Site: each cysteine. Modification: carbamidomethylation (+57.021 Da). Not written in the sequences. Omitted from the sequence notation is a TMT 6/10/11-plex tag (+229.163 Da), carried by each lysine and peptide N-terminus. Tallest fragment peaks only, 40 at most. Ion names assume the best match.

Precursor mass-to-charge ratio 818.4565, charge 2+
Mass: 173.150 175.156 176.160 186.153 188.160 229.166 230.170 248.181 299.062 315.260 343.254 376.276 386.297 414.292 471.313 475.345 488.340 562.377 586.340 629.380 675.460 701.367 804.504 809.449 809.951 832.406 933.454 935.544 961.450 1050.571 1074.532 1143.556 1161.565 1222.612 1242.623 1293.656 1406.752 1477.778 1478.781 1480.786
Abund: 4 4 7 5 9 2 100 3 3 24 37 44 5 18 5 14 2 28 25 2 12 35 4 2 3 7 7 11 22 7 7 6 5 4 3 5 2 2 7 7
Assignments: y1 +K 376.276 | y2 +V 475.345 | y3 +S 562.377 | y4 +I 675.460 | y5 +E 804.504 | y6 +M 935.544 | y7 +D 1050.571 | y9 +GD 1222.612 | y10 +A 1293.656 | b1 +L 343.254 | b2 +A 414.292 | b3 +G 471.313 | b4 +D 586.340 | b5 +D 701.367 | b6 +M 832.406 | b7 +E 961.450 | b8 +I 1074.532 | b9 +S 1161.565 | b9-H2O 1143.556 | b10-H2O 1242.623 | a1 315.260 | a2 386.297 | a7 933.454 | precursor-H2O(2+) 809.449 | intact tag 230.170 | precursor-H2O(2+) iso1 809.951
Sequence: LAGDDMEISVK
Certainty: 99%
Other contenders: none
Modified residues: only the fixed ones | Chemical formula: C65[13C]8H124N14[15N]2O23S | Precursor mass error: +1.8 ppm | Cleavages seen: 10 of 10 | Measured neutral mass: 1634.898 Da

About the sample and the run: The sample was sourced from Mus musculus. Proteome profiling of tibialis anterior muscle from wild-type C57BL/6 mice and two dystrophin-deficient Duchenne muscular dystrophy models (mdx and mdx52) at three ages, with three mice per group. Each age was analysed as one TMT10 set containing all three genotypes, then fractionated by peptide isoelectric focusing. Sample conditions: strain: C57BL/6 background; material: tibialis anterior muscle; health: mixed: healthy and Duchenne muscular dystrophy models; time: 80 weeks of age; multiplexed genotypes: wild type, mdx, mdx52 (3 mice each); fraction: IEF fraction 19. Digestion enzyme: trypsin. Instrument: Q Exactive; fragmentation: HCD.